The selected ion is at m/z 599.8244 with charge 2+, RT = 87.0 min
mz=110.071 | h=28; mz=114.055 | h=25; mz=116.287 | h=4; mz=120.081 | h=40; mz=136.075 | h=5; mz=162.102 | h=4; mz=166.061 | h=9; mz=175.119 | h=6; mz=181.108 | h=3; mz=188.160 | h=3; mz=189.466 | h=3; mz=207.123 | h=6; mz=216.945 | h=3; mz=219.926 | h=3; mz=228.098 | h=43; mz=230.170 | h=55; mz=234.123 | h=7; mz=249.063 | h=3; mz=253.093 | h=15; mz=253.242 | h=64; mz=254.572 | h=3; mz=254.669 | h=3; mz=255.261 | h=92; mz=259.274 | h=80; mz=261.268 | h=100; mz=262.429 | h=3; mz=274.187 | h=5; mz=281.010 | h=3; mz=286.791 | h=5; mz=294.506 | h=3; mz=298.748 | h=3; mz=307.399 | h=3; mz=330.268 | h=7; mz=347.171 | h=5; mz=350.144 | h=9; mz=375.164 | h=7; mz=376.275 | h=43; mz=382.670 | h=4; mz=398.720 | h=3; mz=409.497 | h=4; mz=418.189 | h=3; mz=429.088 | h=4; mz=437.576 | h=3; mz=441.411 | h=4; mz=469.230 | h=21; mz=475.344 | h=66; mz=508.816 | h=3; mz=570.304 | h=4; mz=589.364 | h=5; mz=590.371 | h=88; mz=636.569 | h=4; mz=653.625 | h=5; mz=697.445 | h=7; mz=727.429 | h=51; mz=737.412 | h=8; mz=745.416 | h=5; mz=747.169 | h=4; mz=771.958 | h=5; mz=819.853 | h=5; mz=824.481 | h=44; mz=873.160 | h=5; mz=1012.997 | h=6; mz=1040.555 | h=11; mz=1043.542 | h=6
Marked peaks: y1 +K[TMT6plex] = 376.275 | y2 +V = 475.344 | y3 +D = 590.371 | y4 +H = 727.429 | y5 +P = 824.481 | b1 +[Acetyl]-A = 114.055 | b2 +N = 228.098 | b3 +F = 375.164 | a3 = 347.171 | internal HD = 253.093 | internal PHD = 350.144 | imm. H = 110.071 | imm. F = 120.081 | whole tag = 230.170
What it could be:
1. [Acetyl]-ANFPHDVK[TMT6plex]	confident
Elemental formula: C52[13C]4H84N13[15N]O15
Monoisotopic mass: 1197.6345 Da
Share of listed intensity explained: 48%
Source protein: Uncharacterized protein (MGAL_10B037672, A0A8B6HSG2)
Position in protein: 2-9
Observed mass: 1197.634 Da
Residues the ladder does not order: none

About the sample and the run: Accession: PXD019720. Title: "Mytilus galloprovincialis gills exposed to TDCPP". The sample analysed here came from Mytilus galloprovincialis. Sample details: run type: fraction series; material: gills; mixed conditions: control, solvent control (acetone) and TDCPP 10 µg/L at 7 and 28 days; extract: high pH reversed-phase peptide fraction; fraction: fraction 3. The peptides result from digestion with trypsin. Acquired on LTQ Orbitrap Elite.